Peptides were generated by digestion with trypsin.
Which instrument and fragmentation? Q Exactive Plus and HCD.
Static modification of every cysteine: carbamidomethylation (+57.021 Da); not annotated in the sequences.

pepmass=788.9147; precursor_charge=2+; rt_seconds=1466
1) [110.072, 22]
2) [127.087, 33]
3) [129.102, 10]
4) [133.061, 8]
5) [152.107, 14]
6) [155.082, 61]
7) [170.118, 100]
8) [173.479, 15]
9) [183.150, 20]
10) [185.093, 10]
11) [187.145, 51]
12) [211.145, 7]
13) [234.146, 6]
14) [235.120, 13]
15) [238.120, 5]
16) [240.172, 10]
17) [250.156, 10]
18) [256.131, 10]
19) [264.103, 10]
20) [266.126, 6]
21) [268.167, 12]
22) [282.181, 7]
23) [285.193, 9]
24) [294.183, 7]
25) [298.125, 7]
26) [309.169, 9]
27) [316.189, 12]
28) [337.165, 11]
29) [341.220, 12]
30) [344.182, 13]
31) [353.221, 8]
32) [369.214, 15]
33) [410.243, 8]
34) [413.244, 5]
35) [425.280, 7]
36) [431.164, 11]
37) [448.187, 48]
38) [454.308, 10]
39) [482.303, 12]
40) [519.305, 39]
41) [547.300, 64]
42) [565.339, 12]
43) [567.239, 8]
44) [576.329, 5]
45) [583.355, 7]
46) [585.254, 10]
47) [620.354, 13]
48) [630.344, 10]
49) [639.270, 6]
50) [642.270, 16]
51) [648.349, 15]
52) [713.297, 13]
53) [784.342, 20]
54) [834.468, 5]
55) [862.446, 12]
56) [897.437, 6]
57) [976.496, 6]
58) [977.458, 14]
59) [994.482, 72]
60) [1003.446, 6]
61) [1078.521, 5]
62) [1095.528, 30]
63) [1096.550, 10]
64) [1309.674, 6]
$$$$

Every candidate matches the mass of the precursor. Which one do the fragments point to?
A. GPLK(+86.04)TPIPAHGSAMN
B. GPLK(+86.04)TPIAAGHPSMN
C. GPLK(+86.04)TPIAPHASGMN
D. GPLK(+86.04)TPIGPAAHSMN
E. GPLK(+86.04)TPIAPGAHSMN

Which one? B, GPLK(+86.04)TPIAAGHPSMN. Matching b and y ions: 11 for A, 15 for B, 12 for C, 11 for D and 12 for E.

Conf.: 0.90
Assigned peaks:
immonium H 110.072
a2+ 127.087
y1+ 133.061
b2+ 155.082
PL-CO internal 183.150
PS internal 185.093
PL internal 211.145
HP internal 235.120
a3+ 240.172
b3-H2O+ 250.156
y2+ 264.103
AGH internal 266.126
b3+ 268.167
PIA internal 282.181
K(+86.04)T internal 316.189
AAGH internal 337.165
PIAA internal 353.221
PIAAG internal 410.243
K(+86.04)TP internal 413.244
PLK(+86.04) internal 425.280
y4-NH3+ 431.164
y4+ 448.187
a4+ 454.308
b4+ 482.303
PIAAGH internal 547.300
b5-H2O+ 565.339
y5-H2O+ 567.239
b5+ 583.355
y5+ 585.254
y6+ 642.270
y7+ 713.297
y8+ 784.342
y9+ 897.437
y10-NH3+ 977.458
y10+ 994.482
y11+ 1095.528
y12+ 1309.674